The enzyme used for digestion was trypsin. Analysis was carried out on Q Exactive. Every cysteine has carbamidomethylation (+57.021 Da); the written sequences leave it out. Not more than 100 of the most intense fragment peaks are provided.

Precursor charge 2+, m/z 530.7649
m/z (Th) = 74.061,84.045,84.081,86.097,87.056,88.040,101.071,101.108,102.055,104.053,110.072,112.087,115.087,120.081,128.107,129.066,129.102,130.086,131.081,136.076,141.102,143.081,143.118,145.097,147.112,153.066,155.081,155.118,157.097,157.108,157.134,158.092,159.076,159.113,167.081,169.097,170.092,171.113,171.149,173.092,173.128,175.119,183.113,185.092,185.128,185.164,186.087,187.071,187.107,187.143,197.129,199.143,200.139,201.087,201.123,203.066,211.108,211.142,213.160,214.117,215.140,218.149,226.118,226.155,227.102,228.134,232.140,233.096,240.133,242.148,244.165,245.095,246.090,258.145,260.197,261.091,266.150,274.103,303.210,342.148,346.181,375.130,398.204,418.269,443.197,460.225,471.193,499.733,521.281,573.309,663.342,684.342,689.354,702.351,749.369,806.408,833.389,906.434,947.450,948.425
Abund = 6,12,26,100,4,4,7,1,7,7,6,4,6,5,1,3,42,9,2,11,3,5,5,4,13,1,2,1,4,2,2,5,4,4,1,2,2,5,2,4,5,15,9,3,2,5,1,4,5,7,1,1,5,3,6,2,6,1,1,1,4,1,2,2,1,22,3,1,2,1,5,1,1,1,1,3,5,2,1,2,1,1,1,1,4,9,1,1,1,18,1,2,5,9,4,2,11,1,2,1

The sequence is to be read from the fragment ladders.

Precursor neutral mass is 1059.515 Da (m/z 530.7649, charge state 2+).

Reading the y ions from the C-terminus, with water plus a proton (19.018) as the start:
y1 175.119: +156.101 = R
y2 232.140: +57.021 = G
y3 346.181: +114.041 = N
y4 460.225: +114.044 = N
y5 573.309: +113.084 = L/I
y6 702.351: +129.042 = E
y7 833.389: +131.038 = M
MH+ - last y ion: 227.13 = a gap that may be A + R, or L/I + N, or Q + V (this step gives no order)

Putting the steps together: {227.13}MELNNGR. This is not a full sequence. L stands for leucine or isoleucine, which have the same mass.

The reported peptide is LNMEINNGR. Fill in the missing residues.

227.13 Da is LN, whose residues add up to 227.127.
The peptide's calculated mass is 1059.513 Da.

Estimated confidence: 0.99
Marked peaks: 84.05 [imm. E-H2O], 86.10 [imm. L/I], 87.06 [imm. N], 102.06 [imm. E], 104.05 [imm. M], 112.09 [imm. R-NH3], 157.11 [y1-H2O], 158.09 [y1-NH3], 175.12 [y1], 200.14 [a2], 211.11 [b2-NH3], 228.13 [b2], 232.14 [y2], 342.15 [b3-NH3], 346.18 [y3], 375.13 [internal NME], 443.20 [y4-NH3], 460.23 [y4], 471.19 [b4-NH3], 573.31 [y5], 684.34 [y6-H2O], 702.35 [y6], 833.39 [y7]